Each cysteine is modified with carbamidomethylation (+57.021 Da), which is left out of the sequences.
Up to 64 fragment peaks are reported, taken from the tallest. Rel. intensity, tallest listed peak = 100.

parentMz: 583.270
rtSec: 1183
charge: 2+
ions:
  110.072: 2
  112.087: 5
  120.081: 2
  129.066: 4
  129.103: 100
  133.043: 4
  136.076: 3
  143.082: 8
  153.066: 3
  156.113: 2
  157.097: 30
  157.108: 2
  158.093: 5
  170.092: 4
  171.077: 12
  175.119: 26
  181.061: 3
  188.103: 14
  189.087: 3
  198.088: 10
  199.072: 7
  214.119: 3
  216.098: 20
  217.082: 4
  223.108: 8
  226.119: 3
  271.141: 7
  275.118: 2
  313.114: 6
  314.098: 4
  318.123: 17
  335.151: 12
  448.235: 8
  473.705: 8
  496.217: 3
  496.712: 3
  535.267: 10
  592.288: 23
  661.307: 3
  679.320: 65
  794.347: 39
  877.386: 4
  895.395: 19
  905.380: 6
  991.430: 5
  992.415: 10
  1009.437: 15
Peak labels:
y1 +R	175.119
y2 +C	335.151
y3 +I	448.235
y4 +S	535.267
y5 +G	592.288
y6 +S	679.320
y7 +D	794.347
y8 +T	895.395
y9 +N	1009.437
b2 +GV	157.097
b3 +N	271.141
y1-H2O	157.108
y1-NH3	158.093
y2-NH3	318.123
y6-H2O	661.307
y8-H2O	877.386
y9-NH3	992.415
y9-H2O++	496.217
y9-NH3++	496.712
a2	129.103
internal NT-CO	188.103
internal TD-CO	189.087
internal NT-H2O	198.088
internal TD-H2O	199.072
internal VN	214.119
internal NT	216.098
internal TD	217.082
imm. R-NH3	112.087
imm. C(cam)	133.043
Best hit: GVNTDSGSICR [99%]
Mods: only the fixed ones
Elemental formula: C44H76N16O19S
Theoretical neutral mass: 1164.5193 Da
Matched intensity: 85%
Cleavages seen: 9 of 10
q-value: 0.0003
Protein match: Xaa-Pro dipeptidase (PEPD, A0A9L0RR29)
Residues: 149-159
Precursor neutral mass: 1164.525 Da
Order not shown by the fragments: G1-V2

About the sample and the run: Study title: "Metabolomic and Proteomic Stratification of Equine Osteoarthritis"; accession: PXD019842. The sample was sourced from Equus caballus. Experimental condition: material: synovial fluid; extract: native (no depletion). The proteins were cleaved with trypsin. Spectrometer: Q Exactive.